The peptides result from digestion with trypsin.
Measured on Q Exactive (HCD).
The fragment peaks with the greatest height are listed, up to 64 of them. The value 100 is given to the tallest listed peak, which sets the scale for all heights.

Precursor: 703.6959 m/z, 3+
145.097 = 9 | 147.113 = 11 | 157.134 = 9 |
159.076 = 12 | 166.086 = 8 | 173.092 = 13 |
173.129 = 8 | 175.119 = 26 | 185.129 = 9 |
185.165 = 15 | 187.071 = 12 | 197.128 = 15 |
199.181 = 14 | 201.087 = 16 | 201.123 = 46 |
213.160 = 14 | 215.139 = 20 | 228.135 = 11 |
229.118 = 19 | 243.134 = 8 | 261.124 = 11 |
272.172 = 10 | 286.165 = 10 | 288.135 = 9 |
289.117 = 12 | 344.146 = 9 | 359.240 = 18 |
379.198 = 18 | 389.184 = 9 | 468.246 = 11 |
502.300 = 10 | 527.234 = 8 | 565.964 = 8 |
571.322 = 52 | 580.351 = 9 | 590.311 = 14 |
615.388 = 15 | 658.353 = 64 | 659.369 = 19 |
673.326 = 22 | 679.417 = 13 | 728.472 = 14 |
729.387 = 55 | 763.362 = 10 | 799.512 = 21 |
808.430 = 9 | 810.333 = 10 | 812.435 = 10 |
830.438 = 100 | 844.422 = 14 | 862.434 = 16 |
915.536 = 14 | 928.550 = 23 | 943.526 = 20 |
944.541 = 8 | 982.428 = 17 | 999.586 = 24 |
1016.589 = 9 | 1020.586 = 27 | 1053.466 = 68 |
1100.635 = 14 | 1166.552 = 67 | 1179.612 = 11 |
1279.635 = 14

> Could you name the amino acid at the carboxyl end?
That is arginine (R).

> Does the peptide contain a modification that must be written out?
No reportable modification.

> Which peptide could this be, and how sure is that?
DIAELDHGMALITASPDALR (prob. 99%)

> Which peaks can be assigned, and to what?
{"y8+": 830.438, "b10+": 1053.466, "b11+": 1166.552, "y6+": 658.353, "y7+": 729.387, "y5+": 571.322, "a2+": 201.123, "y1+": 175.119, "y9+": 943.526, "internal IT": 215.139, "b2+": 229.118, "y3+": 359.240, "b9+": 982.428, "internal AE": 201.087, "internal IT-H2O": 197.128, "b12+": 1279.635, "internal TA": 173.092, "internal DA": 187.071, "internal AS": 159.076, "y5++": 286.165, "y8-H2O+": 812.435, "internal TA-CO": 145.097, "internal IA-CO": 157.134, "internal IA": 185.129, "internal EL": 243.134, "b10++": 527.234}

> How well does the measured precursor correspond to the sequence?
A theoretical m/z of 703.6930 puts the error at +4.1 ppm.

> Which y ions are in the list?
y1, y3, y5, y6, y7, y8 and y9.